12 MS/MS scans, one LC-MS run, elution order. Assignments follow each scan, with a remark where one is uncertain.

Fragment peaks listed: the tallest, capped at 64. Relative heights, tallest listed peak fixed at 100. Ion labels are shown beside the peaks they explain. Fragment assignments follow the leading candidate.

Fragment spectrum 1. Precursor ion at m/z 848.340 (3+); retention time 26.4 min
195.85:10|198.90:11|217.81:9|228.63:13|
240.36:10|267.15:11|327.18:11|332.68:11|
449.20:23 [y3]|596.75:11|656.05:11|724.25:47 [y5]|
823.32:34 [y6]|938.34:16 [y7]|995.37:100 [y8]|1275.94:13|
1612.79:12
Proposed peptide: TPNFDQKDTDDDGVGDVC(+57.02)DNC(+57.02)R (60%); else none of these (40%)

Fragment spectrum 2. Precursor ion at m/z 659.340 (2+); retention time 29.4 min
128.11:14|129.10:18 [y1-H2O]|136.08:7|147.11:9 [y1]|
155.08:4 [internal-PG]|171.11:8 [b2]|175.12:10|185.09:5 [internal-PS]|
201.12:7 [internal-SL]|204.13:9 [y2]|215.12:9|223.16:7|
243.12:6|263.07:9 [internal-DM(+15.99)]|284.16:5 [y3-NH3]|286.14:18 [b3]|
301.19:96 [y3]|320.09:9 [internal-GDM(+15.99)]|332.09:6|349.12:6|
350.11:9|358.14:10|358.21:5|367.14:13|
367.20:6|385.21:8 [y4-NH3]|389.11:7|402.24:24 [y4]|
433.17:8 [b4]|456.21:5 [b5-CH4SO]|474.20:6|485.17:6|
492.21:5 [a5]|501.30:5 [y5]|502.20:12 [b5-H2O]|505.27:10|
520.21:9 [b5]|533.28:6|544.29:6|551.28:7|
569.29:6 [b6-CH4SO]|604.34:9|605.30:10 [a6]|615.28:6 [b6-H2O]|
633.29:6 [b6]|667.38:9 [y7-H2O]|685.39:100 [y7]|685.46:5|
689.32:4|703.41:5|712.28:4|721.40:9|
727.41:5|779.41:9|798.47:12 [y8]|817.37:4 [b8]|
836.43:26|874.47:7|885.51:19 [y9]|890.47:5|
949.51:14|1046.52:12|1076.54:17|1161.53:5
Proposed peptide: LGDM(+15.99)SLPSVTPGK (99%)
Modified residues: oxidation on M4 | Bonds covered: 10 of 12 | Protein's organism: Flavobacterium johnsoniae
Probable second peptide in the scan: DNHIDFAGGITR, 2+, precursor 658.32. Ions: y1 175.12, b3 367.14, y7 721.40, y8 836.43, y9 949.51

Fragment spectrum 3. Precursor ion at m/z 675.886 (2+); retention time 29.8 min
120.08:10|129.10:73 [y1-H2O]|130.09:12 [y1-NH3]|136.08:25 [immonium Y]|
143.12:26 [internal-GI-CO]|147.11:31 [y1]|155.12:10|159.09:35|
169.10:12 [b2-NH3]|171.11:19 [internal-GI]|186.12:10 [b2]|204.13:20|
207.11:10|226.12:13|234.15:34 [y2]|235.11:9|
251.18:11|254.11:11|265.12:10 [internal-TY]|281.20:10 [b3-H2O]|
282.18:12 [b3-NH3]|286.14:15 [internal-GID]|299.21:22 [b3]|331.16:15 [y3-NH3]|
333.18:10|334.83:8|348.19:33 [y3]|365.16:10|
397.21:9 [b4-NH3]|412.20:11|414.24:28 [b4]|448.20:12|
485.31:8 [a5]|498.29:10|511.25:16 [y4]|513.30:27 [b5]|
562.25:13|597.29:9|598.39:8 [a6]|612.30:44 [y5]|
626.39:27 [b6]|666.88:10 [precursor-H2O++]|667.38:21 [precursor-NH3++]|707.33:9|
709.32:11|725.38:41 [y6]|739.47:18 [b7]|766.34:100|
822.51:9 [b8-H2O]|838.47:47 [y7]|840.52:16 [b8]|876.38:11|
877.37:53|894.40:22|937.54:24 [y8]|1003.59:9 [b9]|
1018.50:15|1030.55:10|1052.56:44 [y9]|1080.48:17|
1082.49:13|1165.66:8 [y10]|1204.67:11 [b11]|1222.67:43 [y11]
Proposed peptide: KGIDVIITYNSK (99%)
Modified residues: none | Bonds covered: 11 of 11 | Protein's organism: Flavobacterium johnsoniae

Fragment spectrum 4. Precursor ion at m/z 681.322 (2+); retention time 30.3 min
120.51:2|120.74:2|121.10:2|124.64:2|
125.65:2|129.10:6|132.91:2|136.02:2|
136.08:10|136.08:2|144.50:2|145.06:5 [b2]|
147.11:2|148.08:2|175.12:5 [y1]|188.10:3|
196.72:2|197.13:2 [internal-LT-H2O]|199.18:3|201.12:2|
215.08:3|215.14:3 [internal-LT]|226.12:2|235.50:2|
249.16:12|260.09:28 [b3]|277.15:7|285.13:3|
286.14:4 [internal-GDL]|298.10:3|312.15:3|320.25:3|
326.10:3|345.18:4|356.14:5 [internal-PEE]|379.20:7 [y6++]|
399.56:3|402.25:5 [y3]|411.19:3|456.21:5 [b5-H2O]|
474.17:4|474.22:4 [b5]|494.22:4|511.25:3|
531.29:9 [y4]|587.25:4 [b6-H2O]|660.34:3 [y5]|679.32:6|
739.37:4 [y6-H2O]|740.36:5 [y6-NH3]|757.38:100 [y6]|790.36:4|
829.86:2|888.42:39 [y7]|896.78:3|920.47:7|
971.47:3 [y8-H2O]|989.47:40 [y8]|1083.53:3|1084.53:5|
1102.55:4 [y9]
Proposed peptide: SGDLTMPEEINR (99%)
Modified residues: none | Bonds covered: 9 of 11 | Protein's organism: Flavobacterium johnsoniae

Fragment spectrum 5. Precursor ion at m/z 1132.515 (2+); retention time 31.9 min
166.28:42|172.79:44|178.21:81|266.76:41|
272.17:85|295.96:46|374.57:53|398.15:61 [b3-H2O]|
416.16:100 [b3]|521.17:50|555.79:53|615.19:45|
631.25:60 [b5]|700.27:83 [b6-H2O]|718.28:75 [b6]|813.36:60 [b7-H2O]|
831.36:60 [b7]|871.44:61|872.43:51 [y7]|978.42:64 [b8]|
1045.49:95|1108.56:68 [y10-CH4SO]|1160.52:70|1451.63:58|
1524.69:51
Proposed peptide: YDHTNSIFNATQSYNM(+15.99)TLK (90%)
Modified residues: oxidation on M16 | Bonds covered: 6 of 18 | Protein's organism: Flavobacterium johnsoniae

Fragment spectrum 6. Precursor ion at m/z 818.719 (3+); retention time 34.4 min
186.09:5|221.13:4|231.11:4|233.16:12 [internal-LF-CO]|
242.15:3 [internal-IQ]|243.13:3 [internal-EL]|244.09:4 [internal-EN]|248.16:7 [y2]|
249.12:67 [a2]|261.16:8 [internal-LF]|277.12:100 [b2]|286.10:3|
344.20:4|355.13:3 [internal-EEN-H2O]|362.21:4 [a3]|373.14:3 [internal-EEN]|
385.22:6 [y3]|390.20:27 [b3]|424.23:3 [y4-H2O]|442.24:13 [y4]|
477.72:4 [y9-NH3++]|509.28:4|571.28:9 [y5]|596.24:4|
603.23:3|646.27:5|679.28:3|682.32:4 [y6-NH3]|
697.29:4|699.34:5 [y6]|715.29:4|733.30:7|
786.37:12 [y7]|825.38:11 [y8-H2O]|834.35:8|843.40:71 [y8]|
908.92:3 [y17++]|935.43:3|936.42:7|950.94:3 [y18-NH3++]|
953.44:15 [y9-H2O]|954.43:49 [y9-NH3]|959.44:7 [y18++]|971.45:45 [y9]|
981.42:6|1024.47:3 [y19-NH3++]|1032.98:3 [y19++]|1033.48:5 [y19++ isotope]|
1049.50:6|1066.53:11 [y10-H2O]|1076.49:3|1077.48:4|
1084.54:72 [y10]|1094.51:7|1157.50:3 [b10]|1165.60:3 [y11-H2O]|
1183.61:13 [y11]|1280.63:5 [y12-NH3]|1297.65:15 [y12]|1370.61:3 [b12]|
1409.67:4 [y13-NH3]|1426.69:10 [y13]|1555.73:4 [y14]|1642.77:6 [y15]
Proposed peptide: FELFTSSSEENVIQGSQEGHTK (99%)
Modified residues: none | Bonds covered: 18 of 21 | Protein's organism: Flavobacterium johnsoniae

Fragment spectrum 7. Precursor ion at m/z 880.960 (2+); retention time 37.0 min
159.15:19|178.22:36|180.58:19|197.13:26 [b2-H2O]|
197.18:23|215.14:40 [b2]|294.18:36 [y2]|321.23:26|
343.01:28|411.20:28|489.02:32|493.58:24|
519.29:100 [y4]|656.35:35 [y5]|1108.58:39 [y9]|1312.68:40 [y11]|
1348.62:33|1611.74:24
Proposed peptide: ITFSGFNLPQHPQFK (90%)
Modified residues: none | Bonds covered: 6 of 14 | Protein's organism: Flavobacterium johnsoniae

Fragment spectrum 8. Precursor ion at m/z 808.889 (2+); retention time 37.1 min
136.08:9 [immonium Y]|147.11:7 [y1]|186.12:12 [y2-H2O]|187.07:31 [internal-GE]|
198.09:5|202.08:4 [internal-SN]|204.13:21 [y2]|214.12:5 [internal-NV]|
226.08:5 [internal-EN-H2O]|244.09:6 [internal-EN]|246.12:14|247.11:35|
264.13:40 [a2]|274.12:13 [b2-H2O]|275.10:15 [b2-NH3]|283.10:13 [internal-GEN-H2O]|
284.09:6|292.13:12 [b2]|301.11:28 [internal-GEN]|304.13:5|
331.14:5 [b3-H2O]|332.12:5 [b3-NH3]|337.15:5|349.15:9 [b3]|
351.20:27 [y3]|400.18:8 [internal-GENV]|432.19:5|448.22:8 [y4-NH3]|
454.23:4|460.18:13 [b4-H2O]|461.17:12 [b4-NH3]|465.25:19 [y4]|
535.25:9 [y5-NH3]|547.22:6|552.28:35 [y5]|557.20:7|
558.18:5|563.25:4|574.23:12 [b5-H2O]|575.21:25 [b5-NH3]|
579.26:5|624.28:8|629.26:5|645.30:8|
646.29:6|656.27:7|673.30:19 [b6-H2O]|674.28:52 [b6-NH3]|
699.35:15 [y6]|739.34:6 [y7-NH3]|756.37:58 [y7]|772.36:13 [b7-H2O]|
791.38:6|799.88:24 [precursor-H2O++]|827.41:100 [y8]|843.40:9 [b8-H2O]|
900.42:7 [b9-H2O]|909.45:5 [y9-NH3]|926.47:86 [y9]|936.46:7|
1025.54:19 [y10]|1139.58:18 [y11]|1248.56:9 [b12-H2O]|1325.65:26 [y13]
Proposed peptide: QYGENVVAGFSNFGK (99%)
Modified residues: none | Bonds covered: 13 of 14 | Protein's organism: Flavobacterium johnsoniae

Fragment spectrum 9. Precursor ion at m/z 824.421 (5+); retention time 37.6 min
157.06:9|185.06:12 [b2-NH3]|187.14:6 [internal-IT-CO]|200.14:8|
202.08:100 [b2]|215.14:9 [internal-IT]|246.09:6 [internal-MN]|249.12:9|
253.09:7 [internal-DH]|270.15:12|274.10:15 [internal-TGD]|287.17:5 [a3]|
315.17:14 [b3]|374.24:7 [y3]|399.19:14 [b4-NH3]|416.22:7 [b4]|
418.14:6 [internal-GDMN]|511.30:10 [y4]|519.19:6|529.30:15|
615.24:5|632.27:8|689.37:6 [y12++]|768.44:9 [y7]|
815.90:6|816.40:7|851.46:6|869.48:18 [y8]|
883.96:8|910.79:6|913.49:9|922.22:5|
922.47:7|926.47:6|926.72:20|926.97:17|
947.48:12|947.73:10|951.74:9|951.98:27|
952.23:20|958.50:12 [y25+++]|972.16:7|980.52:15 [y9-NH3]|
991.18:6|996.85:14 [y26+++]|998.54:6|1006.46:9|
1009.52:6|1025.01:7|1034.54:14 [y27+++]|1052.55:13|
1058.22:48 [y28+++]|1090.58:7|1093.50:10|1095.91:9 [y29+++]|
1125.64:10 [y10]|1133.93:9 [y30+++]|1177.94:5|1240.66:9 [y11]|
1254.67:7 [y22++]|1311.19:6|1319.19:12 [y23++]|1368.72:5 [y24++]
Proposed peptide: SNITGDMNIAIDHVEGELTNRAIYLHDKQTGTVHNLK (99%)
Modified residues: none | Bonds covered: 19 of 36 | Protein's organism: Flavobacterium johnsoniae

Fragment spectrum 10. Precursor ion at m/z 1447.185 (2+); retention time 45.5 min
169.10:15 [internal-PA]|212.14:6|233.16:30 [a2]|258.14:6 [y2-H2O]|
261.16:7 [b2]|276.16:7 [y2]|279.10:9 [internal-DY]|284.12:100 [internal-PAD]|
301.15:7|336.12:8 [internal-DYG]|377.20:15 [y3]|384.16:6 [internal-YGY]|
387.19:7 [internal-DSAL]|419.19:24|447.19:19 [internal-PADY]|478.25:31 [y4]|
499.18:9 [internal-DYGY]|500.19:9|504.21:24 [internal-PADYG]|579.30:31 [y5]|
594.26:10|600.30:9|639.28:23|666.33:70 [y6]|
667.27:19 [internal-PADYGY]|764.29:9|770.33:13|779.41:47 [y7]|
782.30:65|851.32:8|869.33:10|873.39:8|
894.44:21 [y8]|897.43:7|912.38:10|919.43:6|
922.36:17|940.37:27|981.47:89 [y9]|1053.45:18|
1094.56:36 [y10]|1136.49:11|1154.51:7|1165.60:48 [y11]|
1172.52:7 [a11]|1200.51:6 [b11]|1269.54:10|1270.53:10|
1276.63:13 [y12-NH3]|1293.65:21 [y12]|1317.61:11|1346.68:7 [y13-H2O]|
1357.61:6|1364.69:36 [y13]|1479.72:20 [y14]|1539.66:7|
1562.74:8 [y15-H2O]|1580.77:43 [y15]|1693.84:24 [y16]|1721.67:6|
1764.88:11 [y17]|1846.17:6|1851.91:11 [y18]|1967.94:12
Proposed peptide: FIPADYGYDSALTDAQAISDLSTTTEK (99%)
Modified residues: none | Bonds covered: 18 of 26 | Protein's organism: Flavobacterium johnsoniae

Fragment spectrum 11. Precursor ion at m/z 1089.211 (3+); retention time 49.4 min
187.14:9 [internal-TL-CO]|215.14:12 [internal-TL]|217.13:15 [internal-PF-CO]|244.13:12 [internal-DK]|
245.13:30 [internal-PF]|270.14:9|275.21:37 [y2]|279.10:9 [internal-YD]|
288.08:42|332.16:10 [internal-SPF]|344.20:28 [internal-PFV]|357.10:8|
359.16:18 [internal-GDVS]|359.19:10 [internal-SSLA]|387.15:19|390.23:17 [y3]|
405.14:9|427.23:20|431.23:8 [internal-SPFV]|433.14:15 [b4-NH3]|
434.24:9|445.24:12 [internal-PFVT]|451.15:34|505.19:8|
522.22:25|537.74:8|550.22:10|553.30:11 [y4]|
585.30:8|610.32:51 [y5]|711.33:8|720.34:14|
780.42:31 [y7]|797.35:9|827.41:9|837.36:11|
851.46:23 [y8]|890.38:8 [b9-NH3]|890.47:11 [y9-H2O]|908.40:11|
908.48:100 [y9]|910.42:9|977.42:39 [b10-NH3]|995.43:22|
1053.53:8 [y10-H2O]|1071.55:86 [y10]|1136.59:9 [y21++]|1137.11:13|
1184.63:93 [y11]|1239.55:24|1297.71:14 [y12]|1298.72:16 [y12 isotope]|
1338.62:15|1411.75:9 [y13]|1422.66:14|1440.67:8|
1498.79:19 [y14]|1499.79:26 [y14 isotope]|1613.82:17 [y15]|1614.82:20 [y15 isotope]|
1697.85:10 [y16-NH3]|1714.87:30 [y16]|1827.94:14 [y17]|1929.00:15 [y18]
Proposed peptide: YNGDVSSLASPFVTLTDSNILYGAGIGYDKK (99%)
Modified residues: none | Bonds covered: 17 of 30 | Protein's organism: Flavobacterium johnsoniae

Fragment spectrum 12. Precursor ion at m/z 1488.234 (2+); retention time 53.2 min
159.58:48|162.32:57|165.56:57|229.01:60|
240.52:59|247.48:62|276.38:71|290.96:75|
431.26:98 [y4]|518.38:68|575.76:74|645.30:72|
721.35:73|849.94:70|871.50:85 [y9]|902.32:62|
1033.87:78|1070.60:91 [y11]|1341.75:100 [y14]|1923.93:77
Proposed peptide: YDLESAQYTYESALASLAQANAALVNAK (60%); else none of these (40%)

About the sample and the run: The origin of the sample is Flavobacterium johnsoniae UW101. Cleavage enzyme: trypsin. Which instrument? Orbitrap Fusion Lumos.